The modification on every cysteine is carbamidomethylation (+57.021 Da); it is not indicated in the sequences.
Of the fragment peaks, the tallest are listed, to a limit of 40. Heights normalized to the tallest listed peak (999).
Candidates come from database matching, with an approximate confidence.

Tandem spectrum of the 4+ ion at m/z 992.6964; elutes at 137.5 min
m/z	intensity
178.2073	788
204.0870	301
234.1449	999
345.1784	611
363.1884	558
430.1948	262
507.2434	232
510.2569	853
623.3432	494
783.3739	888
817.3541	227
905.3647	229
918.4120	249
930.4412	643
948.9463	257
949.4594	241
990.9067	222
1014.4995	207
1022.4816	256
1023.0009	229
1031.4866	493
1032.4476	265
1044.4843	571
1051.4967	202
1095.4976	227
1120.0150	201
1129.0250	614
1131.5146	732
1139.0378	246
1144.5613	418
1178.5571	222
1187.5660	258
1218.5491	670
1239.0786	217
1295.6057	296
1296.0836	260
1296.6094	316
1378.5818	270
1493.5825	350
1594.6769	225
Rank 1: DKADCVQTLLLDQQHMFGSSVTDCSSNFCLFESK
Confidence: very strong
Competing matches: none close
Modifications: only the fixed ones | Calculated monoisotopic mass: 3966.7533 Da | Precursor error: +0.8 ppm | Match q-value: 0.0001 | Taxon: Macaca mulatta | Residues whose order the peaks leave open: D1-D4, C5-Q7, T8-L9, L11-M16, G18-V21, T22-D23, S33-K34
Fragment ions: y2+ (234.1449), y3-H2O+ (345.1784), y3+ (363.1884), b4+ (430.1948), b9-H2O++ (507.2434), y4+ (510.2569), y5+ (623.3432), y6+ (783.3739), b7+ (817.3541), y7+ (930.4412), b16++ (948.9463), b17++ (1022.4816), b9+ (1031.4866), y8+ (1044.4843), b20-H2O++ (1129.0250), y9+ (1131.5146), b10+ (1144.5613), b21-H2O++ (1178.5571), b21++ (1187.5660), y10+ (1218.5491), b23++ (1295.6057), y11+ (1378.5818)

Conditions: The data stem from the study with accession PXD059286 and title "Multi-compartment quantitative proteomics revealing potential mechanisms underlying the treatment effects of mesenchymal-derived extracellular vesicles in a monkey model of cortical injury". Origin (species): Macaca mulatta. Conditions of this sample: material: depleted plasma; health: cortical injury of primary motor cortex; time: 14 days after injury (before second infusion). Peptides were produced with trypsin as the protease. Fragment spectra were generated by HCD and measured on Orbitrap Fusion Lumos.